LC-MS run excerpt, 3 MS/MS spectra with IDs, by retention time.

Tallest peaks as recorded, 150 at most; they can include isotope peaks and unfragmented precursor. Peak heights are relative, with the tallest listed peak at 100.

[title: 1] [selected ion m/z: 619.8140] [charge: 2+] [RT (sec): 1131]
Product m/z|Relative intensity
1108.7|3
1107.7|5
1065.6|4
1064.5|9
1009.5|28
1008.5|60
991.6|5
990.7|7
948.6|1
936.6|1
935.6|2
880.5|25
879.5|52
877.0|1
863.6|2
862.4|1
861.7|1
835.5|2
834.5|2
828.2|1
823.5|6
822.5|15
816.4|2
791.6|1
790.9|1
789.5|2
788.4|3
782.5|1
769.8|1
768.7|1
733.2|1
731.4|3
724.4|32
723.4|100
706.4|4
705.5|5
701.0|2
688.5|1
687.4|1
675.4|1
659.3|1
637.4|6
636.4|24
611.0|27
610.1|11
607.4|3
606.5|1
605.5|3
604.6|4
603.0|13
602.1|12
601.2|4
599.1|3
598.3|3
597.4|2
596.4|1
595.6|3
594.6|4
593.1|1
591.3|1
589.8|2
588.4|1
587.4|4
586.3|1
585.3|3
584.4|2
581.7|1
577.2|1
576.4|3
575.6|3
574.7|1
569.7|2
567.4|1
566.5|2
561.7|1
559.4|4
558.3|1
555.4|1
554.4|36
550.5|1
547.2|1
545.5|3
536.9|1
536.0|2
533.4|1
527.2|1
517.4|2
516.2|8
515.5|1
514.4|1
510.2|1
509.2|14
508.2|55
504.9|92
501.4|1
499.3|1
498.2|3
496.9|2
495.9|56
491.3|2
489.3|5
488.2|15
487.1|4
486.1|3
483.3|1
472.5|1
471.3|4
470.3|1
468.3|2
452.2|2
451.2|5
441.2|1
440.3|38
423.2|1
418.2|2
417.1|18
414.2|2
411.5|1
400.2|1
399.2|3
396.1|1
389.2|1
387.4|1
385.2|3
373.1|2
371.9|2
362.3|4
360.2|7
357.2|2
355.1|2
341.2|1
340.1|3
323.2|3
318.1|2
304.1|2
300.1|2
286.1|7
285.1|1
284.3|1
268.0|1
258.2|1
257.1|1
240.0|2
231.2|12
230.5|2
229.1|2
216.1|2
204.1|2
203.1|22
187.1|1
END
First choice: MVEGVSKGFER
Chance of being right: 99%
Mods: none
Bonds covered: 10 of 10
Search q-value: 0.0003
Peak annotations: 304.1 = y2 | 451.2 = y3 | 508.2 = y4 | 636.4 = y5 | 723.4 = y6 | 822.5 = y7 | 879.5 = y8 | 440.3 = y8++ | 1008.5 = y9 | 504.9 = y9++ | 1107.7 = y10 | 554.4 = y10++ | 231.2 = b2 | 360.2 = b3 | 417.1 = b4 | 516.2 = b5 | 731.4 = b7 | 788.4 = b8 | 1064.5 = b10 | 286.1 = y2-H2O | 705.5 = y6-H2O | 495.9 = y9-H2O++ | 399.2 = b4-H2O | 498.2 = b5-H2O | 585.3 = b6-H2O | 203.1 = a2 | 488.2 = a5 | 611.0 = precursor-H2O++ | 400.2 = b4-H2O 13C | 418.2 = b4 13C | 452.2 = y3 13C | 499.3 = b5-H2O 13C | 509.2 = y4 13C | 517.4 = b5 13C | 586.3 = b6-H2O 13C | 637.4 = y5 13C | 724.4 = y6 13C | 789.5 = b8 13C | 823.5 = y7 13C | 880.5 = y8 13C | 1009.5 = y9 13C | 1065.6 = b10 13C | 1108.7 = y10 13C

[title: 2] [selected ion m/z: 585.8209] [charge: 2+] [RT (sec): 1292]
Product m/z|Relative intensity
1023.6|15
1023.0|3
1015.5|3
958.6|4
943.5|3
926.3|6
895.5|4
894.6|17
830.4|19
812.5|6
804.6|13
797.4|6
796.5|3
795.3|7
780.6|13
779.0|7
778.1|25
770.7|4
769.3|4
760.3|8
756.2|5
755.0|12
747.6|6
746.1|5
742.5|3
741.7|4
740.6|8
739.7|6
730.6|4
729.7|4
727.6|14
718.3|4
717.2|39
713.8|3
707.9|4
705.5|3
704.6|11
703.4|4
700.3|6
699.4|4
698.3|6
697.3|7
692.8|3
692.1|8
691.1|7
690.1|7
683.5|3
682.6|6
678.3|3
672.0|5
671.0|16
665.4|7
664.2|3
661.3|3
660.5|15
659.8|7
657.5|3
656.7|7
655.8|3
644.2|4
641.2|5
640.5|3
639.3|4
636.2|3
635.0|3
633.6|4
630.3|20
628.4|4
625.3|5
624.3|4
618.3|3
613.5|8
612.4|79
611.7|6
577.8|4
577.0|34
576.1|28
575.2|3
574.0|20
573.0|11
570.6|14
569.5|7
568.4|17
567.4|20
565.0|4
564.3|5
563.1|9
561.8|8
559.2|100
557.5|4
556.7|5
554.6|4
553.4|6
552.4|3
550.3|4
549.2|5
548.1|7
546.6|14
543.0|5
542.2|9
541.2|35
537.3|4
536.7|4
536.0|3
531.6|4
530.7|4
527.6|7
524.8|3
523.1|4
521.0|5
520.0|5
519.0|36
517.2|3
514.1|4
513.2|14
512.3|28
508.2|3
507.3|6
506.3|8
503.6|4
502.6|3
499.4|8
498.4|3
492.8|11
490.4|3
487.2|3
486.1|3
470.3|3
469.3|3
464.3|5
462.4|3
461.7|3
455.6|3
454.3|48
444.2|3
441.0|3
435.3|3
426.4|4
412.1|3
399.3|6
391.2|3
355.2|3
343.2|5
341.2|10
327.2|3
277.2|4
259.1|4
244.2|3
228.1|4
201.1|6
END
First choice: KVIISAPANEE
Chance of being right: 99%
Mods: none
Bonds covered: 8 of 10
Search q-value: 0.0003
Peak annotations: 277.2 = y2 | 391.2 = y3 | 559.2 = y5 | 630.3 = y6 | 717.2 = y7 | 830.4 = y8 | 228.1 = b2 | 341.2 = b3 | 454.3 = b4 | 612.4 = b6 | 780.6 = b8 | 894.6 = b9 | 1023.6 = b10 | 512.3 = b10++ | 541.2 = b5 or y5-H2O | 577.0 = precursor-H2O++ | 613.5 = b6 13C | 718.3 = y7 13C | 895.5 = b9 13C

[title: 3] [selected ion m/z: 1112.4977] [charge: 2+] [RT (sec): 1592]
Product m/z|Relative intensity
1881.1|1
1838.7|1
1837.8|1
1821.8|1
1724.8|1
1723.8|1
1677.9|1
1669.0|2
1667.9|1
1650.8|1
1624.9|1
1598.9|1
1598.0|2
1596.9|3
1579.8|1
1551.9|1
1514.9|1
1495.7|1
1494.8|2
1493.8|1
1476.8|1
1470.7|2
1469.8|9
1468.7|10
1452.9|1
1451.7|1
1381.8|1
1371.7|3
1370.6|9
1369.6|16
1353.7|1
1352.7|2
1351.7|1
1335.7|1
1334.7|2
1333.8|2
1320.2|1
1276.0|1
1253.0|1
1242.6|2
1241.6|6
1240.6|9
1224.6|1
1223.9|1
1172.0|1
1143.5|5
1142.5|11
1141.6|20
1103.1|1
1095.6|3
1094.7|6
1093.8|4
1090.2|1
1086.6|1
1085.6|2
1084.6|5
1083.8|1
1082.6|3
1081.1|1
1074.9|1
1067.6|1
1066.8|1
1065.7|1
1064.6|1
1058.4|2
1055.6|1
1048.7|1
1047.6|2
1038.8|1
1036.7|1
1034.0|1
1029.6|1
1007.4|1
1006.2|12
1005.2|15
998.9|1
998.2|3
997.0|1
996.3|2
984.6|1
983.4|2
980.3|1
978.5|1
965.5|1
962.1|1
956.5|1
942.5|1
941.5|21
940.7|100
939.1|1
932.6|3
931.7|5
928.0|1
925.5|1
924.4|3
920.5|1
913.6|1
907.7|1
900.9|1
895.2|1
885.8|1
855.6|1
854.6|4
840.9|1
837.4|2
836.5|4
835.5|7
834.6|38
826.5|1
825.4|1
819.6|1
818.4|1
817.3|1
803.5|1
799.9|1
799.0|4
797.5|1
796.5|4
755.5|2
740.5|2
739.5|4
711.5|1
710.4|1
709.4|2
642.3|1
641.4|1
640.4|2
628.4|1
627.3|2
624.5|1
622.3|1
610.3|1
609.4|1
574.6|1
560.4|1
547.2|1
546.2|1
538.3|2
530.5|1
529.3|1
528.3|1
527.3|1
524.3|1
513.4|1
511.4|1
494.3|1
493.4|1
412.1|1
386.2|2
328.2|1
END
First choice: EVDPDAKVEVGC[+57.0215]QSYC[+57.0215]GPGR as its M+1 isotope
Chance of being right: 99%
Mods: carbamidomethylation on C12 and carbamidomethylation on C16
Bonds covered: 13 of 19
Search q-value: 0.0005
Peak annotations: 709.4 = y6 | 796.5 = y7 | 924.4 = y8 | 1084.6 = y9 | 1141.6 = y10 | 1240.6 = y11 | 1369.6 = y12 | 1468.7 = y13 | 1596.9 = y14 | 799.0 = y14++ | 834.6 = y15++ | 940.7 = y17++ | 998.2 = y18++ | 1047.6 = y19++ | 627.3 = b6 | 854.6 = b8 | 1082.6 = b10 | 1352.7 = y12-NH3 | 931.7 = y17-H2O++ | 628.4 = b6 13C | 710.4 = y6 13C | 797.5 = y7 13C | 855.6 = b8 13C | 925.5 = y8 13C | 1083.8 = b10 13C | 1085.6 = y9 13C | 1142.5 = y10 13C | 1241.6 = y11 13C | 1353.7 = y12-NH3 13C | 1370.6 = y12 13C | 1469.8 = y13 13C | 1598.0 = y14 13C

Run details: The sample originates from Bacillus subtilis subsp. subtilis str. 168. Conditions of this sample: strain: 168 trp+; material: cells (intracellular proteins); extract: Arg-C digest; method: LTQ Orbitrap Elite, CID. Fragmentation was done with CID. Fragment masses are of low resolution, good to about 0.5 m/z.